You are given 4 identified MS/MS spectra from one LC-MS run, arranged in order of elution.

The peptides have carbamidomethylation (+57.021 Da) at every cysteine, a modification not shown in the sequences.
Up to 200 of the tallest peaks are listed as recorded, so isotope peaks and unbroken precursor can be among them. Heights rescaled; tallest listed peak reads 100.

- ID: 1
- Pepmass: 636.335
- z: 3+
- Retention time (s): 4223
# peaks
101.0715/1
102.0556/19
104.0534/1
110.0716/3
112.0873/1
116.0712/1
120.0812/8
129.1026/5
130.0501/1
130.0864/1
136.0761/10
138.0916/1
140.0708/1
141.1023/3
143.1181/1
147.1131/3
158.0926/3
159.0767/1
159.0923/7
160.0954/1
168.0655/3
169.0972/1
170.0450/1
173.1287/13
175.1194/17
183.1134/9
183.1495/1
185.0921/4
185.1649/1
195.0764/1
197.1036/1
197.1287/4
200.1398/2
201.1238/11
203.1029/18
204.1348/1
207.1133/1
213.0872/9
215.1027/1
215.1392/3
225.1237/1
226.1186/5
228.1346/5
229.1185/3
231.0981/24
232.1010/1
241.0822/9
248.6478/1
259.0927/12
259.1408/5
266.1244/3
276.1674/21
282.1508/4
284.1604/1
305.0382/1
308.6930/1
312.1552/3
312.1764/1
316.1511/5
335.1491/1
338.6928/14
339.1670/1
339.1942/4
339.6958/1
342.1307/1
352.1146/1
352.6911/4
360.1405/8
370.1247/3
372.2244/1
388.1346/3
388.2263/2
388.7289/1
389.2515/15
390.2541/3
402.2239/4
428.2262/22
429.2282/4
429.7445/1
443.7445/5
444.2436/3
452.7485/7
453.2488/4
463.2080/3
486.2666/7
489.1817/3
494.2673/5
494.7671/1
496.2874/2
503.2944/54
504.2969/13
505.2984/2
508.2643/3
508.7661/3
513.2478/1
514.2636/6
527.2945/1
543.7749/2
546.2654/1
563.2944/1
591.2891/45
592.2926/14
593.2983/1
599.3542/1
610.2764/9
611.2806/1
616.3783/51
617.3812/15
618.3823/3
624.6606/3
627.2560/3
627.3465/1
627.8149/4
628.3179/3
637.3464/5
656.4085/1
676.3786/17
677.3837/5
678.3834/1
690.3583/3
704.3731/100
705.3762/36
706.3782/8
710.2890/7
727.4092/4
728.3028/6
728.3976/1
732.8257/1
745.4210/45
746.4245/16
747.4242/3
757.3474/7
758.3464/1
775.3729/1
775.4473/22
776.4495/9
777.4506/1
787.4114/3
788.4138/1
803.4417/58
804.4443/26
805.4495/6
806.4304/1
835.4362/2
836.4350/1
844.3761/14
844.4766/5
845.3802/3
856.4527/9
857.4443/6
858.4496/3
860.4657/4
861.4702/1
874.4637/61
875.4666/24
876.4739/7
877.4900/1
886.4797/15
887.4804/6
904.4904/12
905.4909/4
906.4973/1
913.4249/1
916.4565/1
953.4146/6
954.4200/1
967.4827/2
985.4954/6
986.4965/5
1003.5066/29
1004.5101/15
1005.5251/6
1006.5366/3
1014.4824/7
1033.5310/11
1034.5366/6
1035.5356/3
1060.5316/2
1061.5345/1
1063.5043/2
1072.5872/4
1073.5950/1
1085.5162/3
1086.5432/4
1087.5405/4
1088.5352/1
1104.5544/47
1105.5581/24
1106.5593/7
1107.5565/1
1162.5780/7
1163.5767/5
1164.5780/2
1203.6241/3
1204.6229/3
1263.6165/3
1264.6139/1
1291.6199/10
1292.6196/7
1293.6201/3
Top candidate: GRVDYLVTEEEINLTR
Assignment confidence: confident
Molecular formula: C82H135N23O29
Annotation: 102.0556 immonium E; 112.0873 immonium R-NH3; 136.0761 immonium Y; 158.0926 y1-NH3; 173.1287 int. VT-CO; 175.1194 y1; 183.1134 int. VT-H2O; 197.1036 b2-NH3; 197.1287 int. LT-H2O; 200.1398 int. IN-CO; 201.1238 int. VT; 203.1029 int. TE-CO; 213.0872 int. TE-H2O; 215.1027 int. VD; 215.1392 int. LT; 228.1346 int. IN; 231.0981 int. TE; 232.1010 int. TE 13C; 241.0822 int. EE-H2O; 259.0927 int. EE; 259.1408 y2-NH3; 276.1674 y2; 308.6930 y5++; 342.1307 int. TEE-H2O; 352.6911 b6++; 360.1405 int. TEE; 370.1247 int. EEE-H2O; 372.2244 y3-NH3; 388.1346 int. EEE; 389.2515 y3; 390.2541 y3 13C; 402.2239 b7++; 428.2262 b4; 429.2282 b4 13C; 443.7445 b8-H2O++; 444.2436 b8-H2O++ 13C; 452.7485 b8++; 453.2488 b8++ 13C; 486.2666 y4-NH3; 489.1817 int. TEEE; 503.2944 y4; 504.2969 y4 13C; 505.2984 y4 13C2; 508.2643 b9-H2O++; 508.7661 b9-H2O++ 13C; 543.7749 y9-H2O++; 563.2944 a5; 591.2891 b5; 592.2926 b5 13C; 593.2983 b5 13C2; 599.3542 y5-NH3; 616.3783 y5; 617.3812 y5 13C; 618.3823 y5 13C2; 676.3786 a6; 677.3837 a6 13C; 678.3834 a6 13C2; 704.3731 b6; 705.3762 b6 13C; 706.3782 b6 13C2; 727.4092 y6-H2O; 728.3976 y6-NH3; 745.4210 y6; 746.4245 y6 13C; 747.4242 y6 13C2; 775.4473 a7; 776.4495 a7 13C; 777.4506 a7 13C2; 803.4417 b7; 804.4443 b7 13C; 805.4495 b7 13C2; 856.4527 y7-H2O; 857.4443 y7-NH3; 858.4496 y7-NH3 13C; 874.4637 y7; 875.4666 y7 13C; 876.4739 y7 13C2; 886.4797 b8-H2O; 887.4804 b8-H2O 13C; 904.4904 b8; 905.4909 b8 13C; 906.4973 b8 13C2; 985.4954 y8-H2O; 986.4965 y8-H2O 13C; 1003.5066 y8; 1004.5101 y8 13C; 1033.5310 b9; 1034.5366 b9 13C; 1035.5356 b9 13C2; 1086.5432 y9-H2O; 1087.5405 y9-H2O 13C; 1088.5352 y9-H2O 13C2; 1104.5544 y9; 1105.5581 y9 13C; 1106.5593 y9 13C2; 1107.5565 y9 13C3; 1162.5780 b10; 1163.5767 b10 13C; 1164.5780 b10 13C2; 1203.6241 y10; 1204.6229 y10 13C; 1263.6165 a11; 1264.6139 a11 13C; 1291.6199 b11; 1292.6196 b11 13C; 1293.6201 b11 13C2

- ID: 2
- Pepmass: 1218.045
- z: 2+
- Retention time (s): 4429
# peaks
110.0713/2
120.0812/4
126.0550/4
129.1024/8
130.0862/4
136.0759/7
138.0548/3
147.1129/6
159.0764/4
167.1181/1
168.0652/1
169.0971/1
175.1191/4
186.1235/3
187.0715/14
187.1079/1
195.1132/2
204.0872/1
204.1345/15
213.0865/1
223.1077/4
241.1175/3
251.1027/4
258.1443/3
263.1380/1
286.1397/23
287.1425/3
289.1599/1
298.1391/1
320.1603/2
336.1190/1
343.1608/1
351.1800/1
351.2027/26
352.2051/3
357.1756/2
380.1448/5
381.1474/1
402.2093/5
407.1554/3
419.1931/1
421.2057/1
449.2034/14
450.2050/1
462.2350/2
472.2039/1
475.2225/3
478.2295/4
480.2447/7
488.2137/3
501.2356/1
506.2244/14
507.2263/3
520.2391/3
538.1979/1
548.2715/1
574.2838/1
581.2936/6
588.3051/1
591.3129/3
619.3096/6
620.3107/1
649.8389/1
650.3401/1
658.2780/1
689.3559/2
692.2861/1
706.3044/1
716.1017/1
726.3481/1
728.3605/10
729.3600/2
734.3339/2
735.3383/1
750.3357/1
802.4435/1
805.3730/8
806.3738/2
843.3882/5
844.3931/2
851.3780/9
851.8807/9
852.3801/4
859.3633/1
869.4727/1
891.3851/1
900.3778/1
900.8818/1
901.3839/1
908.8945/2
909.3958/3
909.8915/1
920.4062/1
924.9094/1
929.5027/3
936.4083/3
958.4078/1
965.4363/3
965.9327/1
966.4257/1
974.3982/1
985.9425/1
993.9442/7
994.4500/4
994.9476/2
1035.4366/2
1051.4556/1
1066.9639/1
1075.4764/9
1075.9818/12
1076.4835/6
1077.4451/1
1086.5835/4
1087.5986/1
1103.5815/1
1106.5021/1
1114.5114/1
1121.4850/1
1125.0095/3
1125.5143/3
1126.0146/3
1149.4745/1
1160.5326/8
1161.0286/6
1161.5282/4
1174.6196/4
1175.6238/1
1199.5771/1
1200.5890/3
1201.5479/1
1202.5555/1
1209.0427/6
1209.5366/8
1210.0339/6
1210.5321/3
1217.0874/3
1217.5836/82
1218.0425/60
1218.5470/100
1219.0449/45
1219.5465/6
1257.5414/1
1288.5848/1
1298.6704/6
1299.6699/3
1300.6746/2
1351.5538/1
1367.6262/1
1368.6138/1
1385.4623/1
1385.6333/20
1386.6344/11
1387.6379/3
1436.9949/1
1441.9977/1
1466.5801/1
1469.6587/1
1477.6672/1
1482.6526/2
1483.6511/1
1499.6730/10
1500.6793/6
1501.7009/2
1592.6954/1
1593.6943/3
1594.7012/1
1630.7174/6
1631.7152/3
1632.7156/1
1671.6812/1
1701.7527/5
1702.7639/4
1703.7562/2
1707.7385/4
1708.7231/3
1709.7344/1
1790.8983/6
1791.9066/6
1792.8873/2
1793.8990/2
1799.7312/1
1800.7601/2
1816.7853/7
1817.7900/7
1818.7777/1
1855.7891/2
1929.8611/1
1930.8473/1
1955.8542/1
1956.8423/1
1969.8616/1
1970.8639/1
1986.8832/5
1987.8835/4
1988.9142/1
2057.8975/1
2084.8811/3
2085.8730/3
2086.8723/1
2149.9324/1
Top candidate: N(deam)AVYGIDAMNPSSRDDFTEFGK
Assignment confidence: confident
Molecular formula: C105H155N27O38S
Annotation: 120.0812 immonium F; 129.1024 y1-H2O; 130.0862 y1-NH3; 136.0759 immonium Y; 147.1129 y1; 159.0764 a2; 186.1235 y2-H2O; 187.0715 b2; 187.1079 y2-NH3; 204.1345 y2; 258.1443 a3; 263.1380 int. VY; 286.1397 b3; 287.1425 b3 13C; 320.1603 int. VYG; 351.2027 y3; 352.2051 y3 13C; 357.1756 int. GIDA; 421.2057 a4; 449.2034 b4; 450.2050 b4 13C; 462.2350 y4-H2O; 478.2295 a5; 480.2447 y4; 488.2137 b5-H2O; 506.2244 b5; 507.2263 b5 13C; 581.2936 y5; 591.3129 a6; 619.3096 b6; 620.3107 b6 13C; 658.2780 int. PSSRDD; 728.3605 y6; 729.3600 y6 13C; 734.3339 b7; 735.3383 b7 13C; 750.3357 y13++; 805.3730 b8; 806.3738 b8 13C; 843.3882 y7; 844.3931 y7 13C; 851.3780 y15++; 851.8807 y15++ 13C; 852.3801 y15++ 13C2; 900.3778 y16-NH3++; 900.8818 y16-NH3++ 13C; 901.3839 y16-NH3++ 13C2; 908.8945 y16++; 909.3958 y16++ 13C; 909.8915 y16++ 13C2; 936.4083 b9; 958.4078 y8; 965.4363 y17++; 965.9327 y17++ 13C; 966.4257 y17++ 13C2; 993.9442 y18++; 994.4500 y18++ 13C; 994.9476 y18++ 13C2; 1066.9639 y19-NH3++; 1075.4764 y19++; 1075.9818 y19++ 13C; 1076.4835 y19++ 13C2; 1114.5114 y9; 1125.0095 y20++; 1125.5143 y20++ 13C; 1126.0146 y20++ 13C2; 1160.5326 y21++; 1161.0286 y21++ 13C; 1161.5282 y21++ 13C2; 1201.5479 y10; 1202.5555 y10 13C; 1209.0427 prec-H2O++; 1209.5366 prec-H2O++ 13C; 1210.0339 prec-H2O++ 13C2; 1210.5321 prec-H2O++ 13C3; 1218.0425 prec++; 1218.5470 prec++ 13C; 1219.0449 prec++ 13C2; 1219.5465 prec++ 13C3; 1288.5848 y11; 1367.6262 y12-H2O; 1368.6138 y12-NH3; 1385.6333 y12; 1386.6344 y12 13C; 1387.6379 y12 13C2; 1477.6672 b14; 1482.6526 y13-NH3; 1483.6511 y13-NH3 13C; 1499.6730 y13; 1500.6793 y13 13C; 1592.6954 b15; 1630.7174 y14; 1631.7152 y14 13C; 1632.7156 y14 13C2; 1701.7527 y15; 1702.7639 y15 13C; 1703.7562 y15 13C2; 1707.7385 b16; 1816.7853 y16; 1817.7900 y16 13C; 1929.8611 y17; 1955.8542 b18; 1956.8423 b18 13C; 1969.8616 y18-NH3; 1970.8639 y18-NH3 13C; 1986.8832 y18; 1987.8835 y18 13C; 2084.8811 b19; 2085.8730 b19 13C; 2086.8723 b19 13C2; 2149.9324 y19

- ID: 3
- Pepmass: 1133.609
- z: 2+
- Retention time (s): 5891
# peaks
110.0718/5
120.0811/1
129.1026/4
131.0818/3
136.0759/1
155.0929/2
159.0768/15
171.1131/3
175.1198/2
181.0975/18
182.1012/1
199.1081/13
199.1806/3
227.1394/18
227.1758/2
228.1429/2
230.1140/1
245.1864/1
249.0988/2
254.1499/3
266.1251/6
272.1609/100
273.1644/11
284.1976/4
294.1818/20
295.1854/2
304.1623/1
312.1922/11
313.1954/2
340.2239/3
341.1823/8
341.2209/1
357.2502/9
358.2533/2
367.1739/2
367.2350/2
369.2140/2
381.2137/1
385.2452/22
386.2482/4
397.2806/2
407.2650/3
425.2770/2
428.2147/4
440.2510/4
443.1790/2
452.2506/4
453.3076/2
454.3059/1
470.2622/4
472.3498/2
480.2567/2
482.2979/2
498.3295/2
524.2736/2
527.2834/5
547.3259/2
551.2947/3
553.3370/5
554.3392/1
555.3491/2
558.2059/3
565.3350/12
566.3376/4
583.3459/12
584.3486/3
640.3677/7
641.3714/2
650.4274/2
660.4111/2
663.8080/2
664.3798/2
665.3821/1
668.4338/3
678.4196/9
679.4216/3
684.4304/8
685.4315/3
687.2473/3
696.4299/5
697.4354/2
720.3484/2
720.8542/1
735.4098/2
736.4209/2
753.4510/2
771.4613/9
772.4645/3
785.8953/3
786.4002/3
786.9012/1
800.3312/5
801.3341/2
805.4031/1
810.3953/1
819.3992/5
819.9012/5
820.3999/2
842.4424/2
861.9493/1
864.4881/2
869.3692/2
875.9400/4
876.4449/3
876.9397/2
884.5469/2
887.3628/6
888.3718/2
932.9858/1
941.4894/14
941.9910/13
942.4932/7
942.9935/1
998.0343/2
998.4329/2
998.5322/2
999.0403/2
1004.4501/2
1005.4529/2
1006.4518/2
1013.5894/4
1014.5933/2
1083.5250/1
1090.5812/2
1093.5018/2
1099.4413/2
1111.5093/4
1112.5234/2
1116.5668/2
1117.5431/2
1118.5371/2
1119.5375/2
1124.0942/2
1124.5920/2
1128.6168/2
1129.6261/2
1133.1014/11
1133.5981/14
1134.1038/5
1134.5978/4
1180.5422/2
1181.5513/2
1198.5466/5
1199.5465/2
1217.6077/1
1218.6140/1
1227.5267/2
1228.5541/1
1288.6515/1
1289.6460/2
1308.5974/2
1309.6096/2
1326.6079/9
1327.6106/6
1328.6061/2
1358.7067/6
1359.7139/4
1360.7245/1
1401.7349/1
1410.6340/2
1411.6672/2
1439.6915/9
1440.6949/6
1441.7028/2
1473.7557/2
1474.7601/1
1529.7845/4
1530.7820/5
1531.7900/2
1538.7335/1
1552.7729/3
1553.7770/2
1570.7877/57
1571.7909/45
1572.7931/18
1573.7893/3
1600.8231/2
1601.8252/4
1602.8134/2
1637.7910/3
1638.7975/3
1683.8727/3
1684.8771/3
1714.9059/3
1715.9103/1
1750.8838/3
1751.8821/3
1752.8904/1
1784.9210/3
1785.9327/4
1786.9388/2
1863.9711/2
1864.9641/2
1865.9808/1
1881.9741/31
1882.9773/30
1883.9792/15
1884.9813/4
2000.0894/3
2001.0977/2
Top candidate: SALLPTIPDTEDEISPDKVIL
Assignment confidence: confident
Molecular formula: C101H168N22O36
Annotation: 131.0818 a2; 159.0768 b2; 171.1131 int. PT-CO; 181.0975 int. PT-H2O; 182.1012 int. PT-H2O 13C; 199.1081 int. PT; 227.1758 y2-H2O; 245.1864 y2; 254.1499 b3-H2O; 272.1609 b3; 273.1644 b3 13C; 294.1818 int. LPT-H2O; 295.1854 int. LPT-H2O 13C; 312.1922 int. LPT; 313.1954 int. LPT 13C; 341.1823 int. PDK; 357.2502 a4; 358.2533 a4 13C; 367.2350 b4-H2O; 385.2452 b4; 386.2482 b4 13C; 425.2770 int. LLPT; 428.2147 int. SPDK; 440.2510 int. PDKV; 443.1790 int. PDTE; 454.3059 a5; 472.3498 y4; 482.2979 b5; 524.2736 int. PTIPD; 553.3370 int. PDKVI; 554.3392 int. PDKVI 13C; 555.3491 a6; 558.2059 int. PDTED; 565.3350 b6-H2O; 566.3376 b6-H2O 13C; 583.3459 b6; 584.3486 b6 13C; 668.4338 a7; 678.4196 b7-H2O; 679.4216 b7-H2O 13C; 684.4304 y6; 685.4315 y6 13C; 687.2473 int. PDTEDE; 696.4299 b7; 697.4354 b7 13C; 753.4510 y7-H2O; 771.4613 y7; 772.4645 y7 13C; 785.8953 y14++; 786.4002 y14++ 13C; 786.9012 y14++ 13C2; 842.4424 y15++; 884.5469 y8; 941.4894 y17++; 941.9910 y17++ 13C; 942.4932 y17++ 13C2; 942.9935 y17++ 13C3; 998.0343 y18++; 998.5322 y18++ 13C; 999.0403 y18++ 13C2; 1013.5894 y9; 1014.5933 y9 13C; 1128.6168 y10; 1129.6261 y10 13C; 1358.7067 y12; 1359.7139 y12 13C; 1360.7245 y12 13C2; 1552.7729 y14-H2O; 1553.7770 y14-H2O 13C; 1570.7877 y14; 1571.7909 y14 13C; 1572.7931 y14 13C2; 1573.7893 y14 13C3; 1683.8727 y15; 1684.8771 y15 13C; 1784.9210 y16; 1785.9327 y16 13C; 1786.9388 y16 13C2; 1863.9711 y17-H2O; 1864.9641 y17-H2O 13C; 1865.9808 y17-H2O 13C2; 1881.9741 y17; 1882.9773 y17 13C; 1883.9792 y17 13C2; 1884.9813 y17 13C3

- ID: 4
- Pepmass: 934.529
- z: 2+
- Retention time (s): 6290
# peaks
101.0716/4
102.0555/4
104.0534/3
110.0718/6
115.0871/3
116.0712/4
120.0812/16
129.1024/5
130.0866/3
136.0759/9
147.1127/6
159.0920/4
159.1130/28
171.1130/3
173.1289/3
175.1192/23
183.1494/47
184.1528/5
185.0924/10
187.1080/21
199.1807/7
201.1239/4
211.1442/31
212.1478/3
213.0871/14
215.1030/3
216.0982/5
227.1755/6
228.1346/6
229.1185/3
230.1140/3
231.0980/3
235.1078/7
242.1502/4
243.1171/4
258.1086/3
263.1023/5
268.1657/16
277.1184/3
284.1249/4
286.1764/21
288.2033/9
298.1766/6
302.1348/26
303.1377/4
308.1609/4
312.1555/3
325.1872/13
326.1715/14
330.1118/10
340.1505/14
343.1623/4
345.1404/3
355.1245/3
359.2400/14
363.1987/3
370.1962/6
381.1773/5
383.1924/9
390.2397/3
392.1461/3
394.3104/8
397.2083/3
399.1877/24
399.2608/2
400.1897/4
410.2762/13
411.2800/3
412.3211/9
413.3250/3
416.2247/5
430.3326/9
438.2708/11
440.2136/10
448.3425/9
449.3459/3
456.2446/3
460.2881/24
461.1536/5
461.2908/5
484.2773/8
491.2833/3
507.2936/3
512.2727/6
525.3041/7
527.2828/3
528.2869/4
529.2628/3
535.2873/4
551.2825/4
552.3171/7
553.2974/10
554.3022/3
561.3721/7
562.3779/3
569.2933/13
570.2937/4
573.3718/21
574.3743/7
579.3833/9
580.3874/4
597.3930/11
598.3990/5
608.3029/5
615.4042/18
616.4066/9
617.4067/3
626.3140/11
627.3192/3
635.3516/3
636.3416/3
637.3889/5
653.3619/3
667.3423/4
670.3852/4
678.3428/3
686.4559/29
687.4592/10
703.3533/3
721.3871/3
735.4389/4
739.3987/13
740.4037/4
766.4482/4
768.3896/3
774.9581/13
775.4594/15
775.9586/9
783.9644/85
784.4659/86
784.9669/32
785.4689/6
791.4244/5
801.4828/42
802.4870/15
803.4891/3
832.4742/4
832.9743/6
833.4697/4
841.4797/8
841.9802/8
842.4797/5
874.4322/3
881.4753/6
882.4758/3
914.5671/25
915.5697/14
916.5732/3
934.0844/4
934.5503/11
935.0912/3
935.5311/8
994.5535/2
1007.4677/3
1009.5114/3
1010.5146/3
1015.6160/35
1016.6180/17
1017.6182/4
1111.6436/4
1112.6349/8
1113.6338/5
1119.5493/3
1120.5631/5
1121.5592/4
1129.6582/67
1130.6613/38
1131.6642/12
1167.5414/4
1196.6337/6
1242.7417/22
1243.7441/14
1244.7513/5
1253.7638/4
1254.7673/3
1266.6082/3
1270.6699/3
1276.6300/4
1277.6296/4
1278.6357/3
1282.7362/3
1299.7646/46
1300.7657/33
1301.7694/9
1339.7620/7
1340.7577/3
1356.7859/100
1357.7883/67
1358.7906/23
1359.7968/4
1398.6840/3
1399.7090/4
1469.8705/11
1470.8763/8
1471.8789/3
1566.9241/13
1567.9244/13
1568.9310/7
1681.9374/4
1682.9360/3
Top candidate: SVDPLGGLNTIDILTAIR
Assignment confidence: confident
Molecular formula: C82H142N22O27
Annotation: 159.1130 a2; 171.1130 int. LG; 175.1192 y1; 183.1494 int. PL-CO; 184.1528 int. PL-CO 13C; 185.0924 int. DP-CO; 187.1080 b2; 199.1807 int. IL-CO; 201.1239 int. ID-CO; 211.1442 int. PL; 212.1478 int. PL 13C; 213.0871 int. DP; 215.1030 int. VD; 216.0982 int. NT; 227.1755 int. IL; 228.1346 int. LN; 229.1185 int. ID; 268.1657 int. PLG; 284.1249 b3-H2O; 286.1764 int. LTA; 288.2033 y2; 302.1348 b3; 303.1377 b3 13C; 312.1555 int. VDP; 325.1872 int. PLGG; 326.1715 int. DPL; 359.2400 y3; 381.1773 b4-H2O; 383.1924 int. DPLG; 399.1877 b4; 399.2608 int. ILTA; 400.1897 b4 13C; 438.2708 int. PLGGL; 460.2881 y4; 461.2908 y4 13C; 484.2773 a5; 512.2727 b5; 551.2825 b6-H2O; 552.3171 int. PLGGLN; 569.2933 b6; 570.2937 b6 13C; 573.3718 y5; 574.3743 y5 13C; 608.3029 b7-H2O; 626.3140 b7; 627.3192 b7 13C; 670.3852 y13-NH3++; 686.4559 y6; 687.4592 y6 13C; 721.3871 b8-H2O; 735.4389 y14++; 739.3987 b8; 740.4037 b8 13C; 774.9581 y15-H2O++; 775.4594 y15-H2O++ 13C; 775.9586 y15-H2O++ 13C2; 783.9644 y15++; 784.4659 y15++ 13C; 784.9669 y15++ 13C2; 785.4689 y15++ 13C3; 801.4828 y7; 802.4870 y7 13C; 803.4891 y7 13C2; 832.4742 y16-H2O++; 832.9743 y16-H2O++ 13C; 833.4697 y16-H2O++ 13C2; 841.4797 y16++; 841.9802 y16++ 13C; 842.4797 y16++ 13C2; 914.5671 y8; 915.5697 y8 13C; 916.5732 y8 13C2; 1015.6160 y9; 1016.6180 y9 13C; 1017.6182 y9 13C2; 1111.6436 y10-H2O; 1112.6349 y10-NH3; 1113.6338 y10-NH3 13C; 1129.6582 y10; 1130.6613 y10 13C; 1131.6642 y10 13C2; 1242.7417 y11; 1243.7441 y11 13C; 1244.7513 y11 13C2; 1282.7362 y12-NH3; 1299.7646 y12; 1300.7657 y12 13C; 1301.7694 y12 13C2; 1339.7620 y13-NH3; 1340.7577 y13-NH3 13C; 1356.7859 y13; 1357.7883 y13 13C; 1358.7906 y13 13C2; 1359.7968 y13 13C3; 1469.8705 y14; 1470.8763 y14 13C; 1471.8789 y14 13C2; 1566.9241 y15; 1567.9244 y15 13C; 1568.9310 y15 13C2; 1681.9374 y16; 1682.9360 y16 13C

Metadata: The analysed material came from Homo sapiens. Sample conditions: material: bladder tissue; method: LC-MS/MS, Q Exactive HF. How were the ions fragmented? By HCD.